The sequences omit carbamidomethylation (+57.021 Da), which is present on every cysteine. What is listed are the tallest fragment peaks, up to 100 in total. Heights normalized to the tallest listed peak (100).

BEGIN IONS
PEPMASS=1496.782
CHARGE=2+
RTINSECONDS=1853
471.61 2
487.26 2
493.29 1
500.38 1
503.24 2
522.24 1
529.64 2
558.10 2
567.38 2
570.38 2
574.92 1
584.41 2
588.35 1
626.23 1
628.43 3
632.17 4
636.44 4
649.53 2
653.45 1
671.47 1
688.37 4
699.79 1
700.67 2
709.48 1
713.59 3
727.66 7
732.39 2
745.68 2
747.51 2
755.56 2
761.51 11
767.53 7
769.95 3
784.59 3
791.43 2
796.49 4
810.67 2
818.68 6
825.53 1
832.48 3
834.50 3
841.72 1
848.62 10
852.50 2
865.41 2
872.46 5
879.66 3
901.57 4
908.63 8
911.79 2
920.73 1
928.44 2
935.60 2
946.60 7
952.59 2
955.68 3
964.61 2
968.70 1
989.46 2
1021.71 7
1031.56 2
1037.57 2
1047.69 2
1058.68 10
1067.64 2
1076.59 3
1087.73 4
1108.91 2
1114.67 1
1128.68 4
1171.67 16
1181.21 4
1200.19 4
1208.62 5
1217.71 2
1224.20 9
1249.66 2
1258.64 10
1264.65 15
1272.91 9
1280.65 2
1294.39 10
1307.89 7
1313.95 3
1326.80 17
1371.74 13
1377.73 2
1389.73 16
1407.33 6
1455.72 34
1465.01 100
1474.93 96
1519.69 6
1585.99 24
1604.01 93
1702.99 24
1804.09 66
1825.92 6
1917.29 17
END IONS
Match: DLIGM[Oxidation]SNSELLTVEPLDLQFPFELKK
Confidence: low
Runners-up: DLIGM[Oxidation]SNSELITVEPLDLQFPFELKK (low)
I/L variants: identical fragment masses.
Marked peaks, taking the likeliest candidate: 747.51 b7; 761.51 y6; 834.50 b8; 908.63 y7; 946.60 b9-NH3; 1058.68 b10-H2O; 1076.59 b10; 1171.67 b11-H2O; 1224.20 y21++; 1264.65 y10; 1371.74 b13-H2O; 1389.73 b13; 1474.93 y12; 1585.99 y13-H2O; 1604.01 y13; 1702.99 y14; 1804.09 y15; 1825.92 b17-H2O; 1917.29 y16

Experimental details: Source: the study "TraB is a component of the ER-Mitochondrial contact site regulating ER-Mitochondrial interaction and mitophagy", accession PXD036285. Sample organism: Arabidopsis thaliana. Digestion of the proteins employed trypsin. Which instrument? LTQ Orbitrap Velos. Expect fragment mass errors of up to 0.5 m/z.